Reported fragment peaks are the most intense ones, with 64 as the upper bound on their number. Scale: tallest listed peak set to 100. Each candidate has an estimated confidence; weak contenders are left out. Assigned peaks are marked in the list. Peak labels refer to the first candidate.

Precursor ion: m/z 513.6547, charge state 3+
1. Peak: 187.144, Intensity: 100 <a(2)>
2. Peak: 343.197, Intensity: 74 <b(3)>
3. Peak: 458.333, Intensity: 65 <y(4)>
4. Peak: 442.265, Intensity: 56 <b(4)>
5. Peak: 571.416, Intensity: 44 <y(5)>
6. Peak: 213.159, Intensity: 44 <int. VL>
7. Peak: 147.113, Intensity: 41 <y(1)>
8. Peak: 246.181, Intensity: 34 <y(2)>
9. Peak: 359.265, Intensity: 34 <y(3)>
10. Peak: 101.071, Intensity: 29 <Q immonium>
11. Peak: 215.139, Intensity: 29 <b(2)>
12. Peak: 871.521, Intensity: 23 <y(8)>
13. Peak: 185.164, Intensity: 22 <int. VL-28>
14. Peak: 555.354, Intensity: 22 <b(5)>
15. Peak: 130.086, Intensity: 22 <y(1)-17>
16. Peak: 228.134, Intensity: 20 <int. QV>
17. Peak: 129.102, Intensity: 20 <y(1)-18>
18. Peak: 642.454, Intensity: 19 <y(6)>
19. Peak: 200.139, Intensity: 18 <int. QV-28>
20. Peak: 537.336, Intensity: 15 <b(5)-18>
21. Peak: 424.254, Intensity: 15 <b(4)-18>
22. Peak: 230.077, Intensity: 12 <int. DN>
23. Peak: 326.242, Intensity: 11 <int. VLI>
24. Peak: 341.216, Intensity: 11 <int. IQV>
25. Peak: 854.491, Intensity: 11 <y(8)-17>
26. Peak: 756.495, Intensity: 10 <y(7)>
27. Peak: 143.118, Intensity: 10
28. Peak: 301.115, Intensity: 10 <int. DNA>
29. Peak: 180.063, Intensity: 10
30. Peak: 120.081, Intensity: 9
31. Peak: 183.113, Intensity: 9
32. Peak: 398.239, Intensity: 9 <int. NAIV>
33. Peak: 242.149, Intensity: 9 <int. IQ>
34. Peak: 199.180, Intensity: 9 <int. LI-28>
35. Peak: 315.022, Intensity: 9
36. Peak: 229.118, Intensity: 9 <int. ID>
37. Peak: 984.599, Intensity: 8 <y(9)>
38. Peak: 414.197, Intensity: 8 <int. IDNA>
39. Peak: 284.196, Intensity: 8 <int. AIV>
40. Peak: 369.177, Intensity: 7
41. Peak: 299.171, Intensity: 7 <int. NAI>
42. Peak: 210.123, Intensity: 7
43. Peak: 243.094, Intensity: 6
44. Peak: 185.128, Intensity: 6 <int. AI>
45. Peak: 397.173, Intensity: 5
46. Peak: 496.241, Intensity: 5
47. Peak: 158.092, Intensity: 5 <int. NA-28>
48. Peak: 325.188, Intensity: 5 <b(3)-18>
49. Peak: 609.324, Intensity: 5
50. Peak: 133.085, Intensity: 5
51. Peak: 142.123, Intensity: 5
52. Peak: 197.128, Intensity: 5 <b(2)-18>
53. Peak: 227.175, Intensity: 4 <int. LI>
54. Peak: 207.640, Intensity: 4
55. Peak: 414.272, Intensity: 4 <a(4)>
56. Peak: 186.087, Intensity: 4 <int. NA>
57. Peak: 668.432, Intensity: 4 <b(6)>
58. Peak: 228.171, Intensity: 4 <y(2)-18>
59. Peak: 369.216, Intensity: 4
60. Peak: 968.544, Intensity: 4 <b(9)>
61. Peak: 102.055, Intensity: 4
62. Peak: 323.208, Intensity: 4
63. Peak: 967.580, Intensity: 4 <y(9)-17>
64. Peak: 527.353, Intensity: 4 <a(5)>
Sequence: TIQVLIDNAIVLVK
Confidence: 0.99
Elemental formula: C71H127N17O20 | Monoisotopic mass: 1537.9443 Da | Precursor error: -1.3 ppm | Bonds covered: 12 of 13 | Protein match: Apolipoprotein Bb, tandem duplicate 1 isoform X1 (apobb.1, A0A8M2B7H0) | Organism: Danio rerio

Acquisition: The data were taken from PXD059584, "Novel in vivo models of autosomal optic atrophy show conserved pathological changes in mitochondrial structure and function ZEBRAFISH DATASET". Material from Danio rerio was analysed. Recorded for this sample: material: larval heads. The proteins had been digested by trypsin. Acquired on Q Exactive. Fragments with a clear isotope pattern were recalculated as singly charged ions.